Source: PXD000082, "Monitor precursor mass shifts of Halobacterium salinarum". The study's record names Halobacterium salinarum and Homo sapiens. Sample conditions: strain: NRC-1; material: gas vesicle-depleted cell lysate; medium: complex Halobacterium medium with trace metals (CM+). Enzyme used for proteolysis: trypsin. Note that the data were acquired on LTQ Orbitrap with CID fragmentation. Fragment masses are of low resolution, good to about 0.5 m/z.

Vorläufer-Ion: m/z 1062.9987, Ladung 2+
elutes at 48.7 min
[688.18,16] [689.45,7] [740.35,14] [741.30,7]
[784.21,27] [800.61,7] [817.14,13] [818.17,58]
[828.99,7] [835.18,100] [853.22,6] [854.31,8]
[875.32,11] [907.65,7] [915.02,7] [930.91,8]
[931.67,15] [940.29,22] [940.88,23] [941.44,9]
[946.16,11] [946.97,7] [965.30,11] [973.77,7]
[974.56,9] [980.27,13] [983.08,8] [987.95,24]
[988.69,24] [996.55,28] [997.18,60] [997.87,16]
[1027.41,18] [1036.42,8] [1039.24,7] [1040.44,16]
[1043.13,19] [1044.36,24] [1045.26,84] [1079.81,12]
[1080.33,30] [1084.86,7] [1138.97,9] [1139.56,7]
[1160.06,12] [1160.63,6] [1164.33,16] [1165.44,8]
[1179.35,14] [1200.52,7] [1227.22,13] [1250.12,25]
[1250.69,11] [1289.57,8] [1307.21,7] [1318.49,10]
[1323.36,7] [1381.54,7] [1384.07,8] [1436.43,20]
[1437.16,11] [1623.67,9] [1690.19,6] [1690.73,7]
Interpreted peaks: 965.30 y8; 1080.33 y9 +D; 1179.35 y10 +V; 1250.12 y11 +A; 1436.43 y13 +SV; 875.32 b8; 946.16 b9 +A; 1045.26 b10 +V; 1160.63 b11 +D; 1027.41 b10-H2O; 946.97 b9 iso1
Interpretation: FVEIAESVAVDDPLDEETF
Reliability: tentative
Measured neutral mass: 2123.983 Da